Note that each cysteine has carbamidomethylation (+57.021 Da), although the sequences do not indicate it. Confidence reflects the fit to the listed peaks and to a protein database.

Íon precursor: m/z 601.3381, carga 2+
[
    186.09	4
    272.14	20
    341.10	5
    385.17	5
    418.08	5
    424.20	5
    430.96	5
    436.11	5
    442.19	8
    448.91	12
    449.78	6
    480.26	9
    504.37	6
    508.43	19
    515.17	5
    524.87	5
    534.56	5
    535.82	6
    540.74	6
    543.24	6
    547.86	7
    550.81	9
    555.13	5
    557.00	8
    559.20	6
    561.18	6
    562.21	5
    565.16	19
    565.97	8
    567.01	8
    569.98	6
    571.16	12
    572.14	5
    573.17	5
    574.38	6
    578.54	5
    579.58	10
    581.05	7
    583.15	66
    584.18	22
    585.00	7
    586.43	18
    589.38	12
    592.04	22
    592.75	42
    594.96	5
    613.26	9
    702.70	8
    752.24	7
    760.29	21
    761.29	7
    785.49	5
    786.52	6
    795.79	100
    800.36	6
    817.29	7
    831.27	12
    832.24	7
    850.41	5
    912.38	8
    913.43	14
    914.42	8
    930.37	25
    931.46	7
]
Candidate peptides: {"SVALAFNNLPR": "99%"}
Explained intensity: 35% | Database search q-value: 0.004 | Taxon: Escherichia coli | Neutral mass: 1200.662 Da | Order not fixed by the main ion series: S1-V2, A3-L4, P10-R11
Annotation: y2 at 272.14; y3 at 385.17; b5-H2O at 424.20; b5 at 442.19; y9(2+) at 508.43; b6-H2O at 571.16; b6-H2O iso1 at 572.14; b6 at 589.38; precursor-H2O(2+) at 592.75; y5 at 613.26; y6 at 760.29; y6 iso1 at 761.29; b8-NH3 at 800.36; b8 at 817.29; y7 at 831.27; y7 iso1 at 832.24; b9-H2O at 912.38; b9-NH3 at 913.43; b9-NH3 iso1 at 914.42; b9 at 930.37; b9 iso1 at 931.46

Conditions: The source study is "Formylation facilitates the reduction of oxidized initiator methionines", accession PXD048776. Sample origin: Escherichia coli. Sample conditions: method: C18 nanoLC, Orbitrap Fusion Lumos, positive mode, DDA CID. The peptides result from digestion with trypsin. The fragmentation method was CID. Low-resolution MS/MS; allow 0.5 m/z on fragment masses.